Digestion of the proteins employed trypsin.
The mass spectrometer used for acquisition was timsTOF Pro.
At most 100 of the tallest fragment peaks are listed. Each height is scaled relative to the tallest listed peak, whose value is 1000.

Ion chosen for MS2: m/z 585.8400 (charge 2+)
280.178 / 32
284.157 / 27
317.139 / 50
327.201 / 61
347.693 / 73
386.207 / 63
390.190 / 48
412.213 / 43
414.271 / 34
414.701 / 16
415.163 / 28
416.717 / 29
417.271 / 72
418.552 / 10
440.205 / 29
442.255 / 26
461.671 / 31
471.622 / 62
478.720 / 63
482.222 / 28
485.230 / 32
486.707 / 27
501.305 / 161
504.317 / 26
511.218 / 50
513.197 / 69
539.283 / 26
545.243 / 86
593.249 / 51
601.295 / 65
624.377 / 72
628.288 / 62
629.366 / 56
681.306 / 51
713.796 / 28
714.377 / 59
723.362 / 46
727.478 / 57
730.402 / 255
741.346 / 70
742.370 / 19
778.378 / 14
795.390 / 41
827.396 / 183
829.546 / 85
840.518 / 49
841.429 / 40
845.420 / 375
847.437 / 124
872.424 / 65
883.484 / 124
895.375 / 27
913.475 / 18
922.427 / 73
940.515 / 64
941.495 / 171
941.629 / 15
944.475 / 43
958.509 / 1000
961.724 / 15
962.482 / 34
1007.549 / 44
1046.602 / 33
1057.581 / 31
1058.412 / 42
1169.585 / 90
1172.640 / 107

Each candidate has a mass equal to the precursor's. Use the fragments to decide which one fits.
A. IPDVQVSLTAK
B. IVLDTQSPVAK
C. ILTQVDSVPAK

B fits best.

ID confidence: secure
Assigned peaks:
m/z 414.271: y4
m/z 501.305: y5
m/z 629.366: y6
m/z 730.402: y7
m/z 845.420: y8
m/z 958.509: y9
m/z 1057.581: y10
m/z 414.701: y8-17^2+
m/z 940.515: y9-18
m/z 941.495: y9-17
m/z 1007.549: b10-17
m/z 284.157: internal SPV
m/z 412.213: internal QSPV